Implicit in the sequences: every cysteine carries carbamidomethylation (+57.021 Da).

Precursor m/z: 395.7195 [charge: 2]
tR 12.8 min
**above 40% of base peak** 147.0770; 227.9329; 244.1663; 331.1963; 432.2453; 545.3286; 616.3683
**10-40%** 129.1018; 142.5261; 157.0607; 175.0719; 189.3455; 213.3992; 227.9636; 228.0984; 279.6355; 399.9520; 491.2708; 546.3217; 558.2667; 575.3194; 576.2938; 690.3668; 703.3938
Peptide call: SSAITSPK
ID confidence: very high
Alternative assignments: none
Modifications: none
Formula: C33H59N9O13
Error: +1.5 ppm
Intensity explained: 63%
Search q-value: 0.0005
Peptide ends: one end was not made by the enzyme
Stretches of unproven order: P7-K8
Fragment assignments: y1-H2O (129.1018), a2 (147.0770), b2-H2O (157.0607), b2 (175.0719), b3-H2O (228.0984), y2 (244.1663), y3 (331.1963), y4 (432.2453), y5 (545.3286), y6 (616.3683), y7 (703.3938)

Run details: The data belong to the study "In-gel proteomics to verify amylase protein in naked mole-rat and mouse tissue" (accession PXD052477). Species in the dataset: Mus musculus and Heterocephalus glaber. Experimental condition: extract: in-gel tryptic digest. The proteins were cleaved with trypsin. Data were collected with HCD fragmentation on Orbitrap Exploris 480.